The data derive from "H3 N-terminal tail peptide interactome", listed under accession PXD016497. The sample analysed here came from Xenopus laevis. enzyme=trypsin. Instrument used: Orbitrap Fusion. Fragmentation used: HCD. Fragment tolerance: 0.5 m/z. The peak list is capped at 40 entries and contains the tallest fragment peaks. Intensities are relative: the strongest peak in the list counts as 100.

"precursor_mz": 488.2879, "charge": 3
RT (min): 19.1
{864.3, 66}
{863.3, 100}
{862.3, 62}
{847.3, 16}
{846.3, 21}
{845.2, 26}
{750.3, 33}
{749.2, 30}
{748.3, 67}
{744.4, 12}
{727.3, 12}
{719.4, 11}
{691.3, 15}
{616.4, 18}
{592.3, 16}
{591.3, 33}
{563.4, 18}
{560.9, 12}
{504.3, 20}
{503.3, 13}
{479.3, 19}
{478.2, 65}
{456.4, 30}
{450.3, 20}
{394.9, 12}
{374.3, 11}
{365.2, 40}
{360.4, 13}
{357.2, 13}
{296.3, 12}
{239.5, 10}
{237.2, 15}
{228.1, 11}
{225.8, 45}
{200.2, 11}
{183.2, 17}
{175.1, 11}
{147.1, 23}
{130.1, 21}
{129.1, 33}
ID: RHAILQQLENIK, 99%
Modified residues: none; Elemental formula: C64H111N21O18; Matched intensity: 39%; Neutral mass: 1461.842 Da; Stretches of unproven order: R1-A3, N10-I11
Peak assignments: 478.2 is b4, 365.2 is b3, 591.3 is b5, 129.1 is a1 or y1-H2O, 147.1 is y1, 450.3 is a4, 479.3 is b4 isotope, 563.4 is a5, 616.4 is y5, 183.2 is b3^2+, 592.3 is b5 isotope, 503.3 is y4, 360.4 is b6^2+, 357.2 is y3-NH3, 727.3 is y6-NH3, 744.4 is y6, 296.3 is b5^2+, 374.3 is y3, 719.4 is b6